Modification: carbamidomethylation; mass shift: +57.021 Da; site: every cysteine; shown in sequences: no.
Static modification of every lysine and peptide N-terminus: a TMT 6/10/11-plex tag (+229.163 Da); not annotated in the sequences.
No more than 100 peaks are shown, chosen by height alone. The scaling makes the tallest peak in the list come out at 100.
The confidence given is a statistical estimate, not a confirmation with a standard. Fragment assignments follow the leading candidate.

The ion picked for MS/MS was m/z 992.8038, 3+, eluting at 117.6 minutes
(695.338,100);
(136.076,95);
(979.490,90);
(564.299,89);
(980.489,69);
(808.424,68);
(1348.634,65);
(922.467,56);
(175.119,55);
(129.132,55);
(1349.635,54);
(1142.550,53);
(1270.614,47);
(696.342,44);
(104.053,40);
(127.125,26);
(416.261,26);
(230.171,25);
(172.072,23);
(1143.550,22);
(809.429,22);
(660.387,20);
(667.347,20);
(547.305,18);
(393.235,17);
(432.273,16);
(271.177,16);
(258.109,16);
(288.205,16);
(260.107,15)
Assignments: 175.119 -> y1; 288.205 -> y2; 416.261 -> y3; 547.305 -> y4; 660.387 -> y5; 1348.634 -> y11; 393.235 -> b1; 564.299 -> b3; 695.338 -> b4; 808.424 -> b5; 922.467 -> b6; 979.490 -> b7; 1142.550 -> b8; 1270.614 -> b9; 271.177 -> y2-NH3; 667.347 -> a4; 172.072 -> GN internal; 258.109 -> EQ internal; 260.107 -> QM internal; 104.053 -> imm. M; 136.076 -> imm. Y; 230.171 -> tag ion; 127.125 -> reporter; 129.132 -> reporter; 696.342 -> b4 isotope; 809.429 -> b5 isotope; 980.489 -> b7 isotope; 1143.550 -> b8 isotope; 1349.635 -> y11 isotope
Best match: YGNMLNGYQMQVGNMEEQLMQLR
P(correct): 99%
Could also be: n/a
Modified residues: only the fixed ones
Elemental formula: C123[13C]4H203N34[15N]O39S4
Calculated mass: 2975.3965 Da
Mass error: -2.3 ppm
Matched intensity: 99%
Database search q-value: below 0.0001
Protein: Keratin 91 (krt91, Q6DHB6)
Location: 354-376
Stretches of unproven order: G2-N3, M10-V12, G13-Q18

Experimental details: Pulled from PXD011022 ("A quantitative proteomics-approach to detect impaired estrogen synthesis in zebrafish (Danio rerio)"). The biological material was derived from Danio rerio. Sample conditions: material: testis; time: 21 days exposure. The peptides come from proteins digested with trypsin. Mass spectrometer used: Q Exactive.